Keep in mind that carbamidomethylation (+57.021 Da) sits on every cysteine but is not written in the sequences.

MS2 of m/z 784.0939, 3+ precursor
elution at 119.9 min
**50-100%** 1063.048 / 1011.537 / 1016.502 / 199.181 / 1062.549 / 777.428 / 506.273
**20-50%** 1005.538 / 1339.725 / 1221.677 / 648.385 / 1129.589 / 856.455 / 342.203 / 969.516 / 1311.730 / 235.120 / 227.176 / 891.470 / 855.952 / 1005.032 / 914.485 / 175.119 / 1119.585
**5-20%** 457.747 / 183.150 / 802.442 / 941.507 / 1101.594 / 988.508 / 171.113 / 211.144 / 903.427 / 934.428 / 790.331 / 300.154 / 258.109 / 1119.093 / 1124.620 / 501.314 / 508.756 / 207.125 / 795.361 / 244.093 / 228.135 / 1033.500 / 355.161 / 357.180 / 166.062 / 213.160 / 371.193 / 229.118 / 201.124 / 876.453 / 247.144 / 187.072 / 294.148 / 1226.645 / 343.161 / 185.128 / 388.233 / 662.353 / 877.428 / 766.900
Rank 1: LLDAGVAPQEIPLPHEFLVNR plus a sodium ion in place of a proton (+21.982 Da), site not determined
Confidence: probable, 90%
Next best: n/a
Peaks accounted for: 171.113 (internal VA), 175.119 (y1), 183.150 (internal IP-CO), 187.072 (internal DA), 199.181 (a2), 201.124 (internal LD-CO), 207.125 (internal PH-CO), 211.144 (internal IP), 213.160 (internal LV), 227.176 (b2), 228.135 (internal AGV), 229.118 (internal LD), 235.120 (internal PH), 244.093 (internal DAG), 300.154 (internal LDA), 342.203 (b3), 343.161 (internal DAGV), 357.180 (internal LDAG), 388.233 (y3), 457.747 (y7 2+), 501.314 (y4), 506.273 (y8 2+), 648.385 (y5), 777.428 (y6), 855.952 (y14 2+), 856.455 (y14 2+ M+1), 891.470 (y15 2+), 914.485 (y7), 969.516 (y17 2+), 988.508 (a10), 1005.032 (y18 2+), 1005.538 (y18 2+ M+1), 1011.537 (y8), 1016.502 (b10), 1062.549 (y19 2+), 1063.048 (y19 2+ M+1), 1101.594 (a11), 1119.093 (y20 2+), 1119.585 (y20 2+ M+1), 1124.620 (y9), 1129.589 (b11), 1221.677 (y10), 1226.645 (b12), 1311.730 (a13), 1339.725 (b13)

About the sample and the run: Digest: trypsin. The experiment used Q Exactive as its mass spectrometer.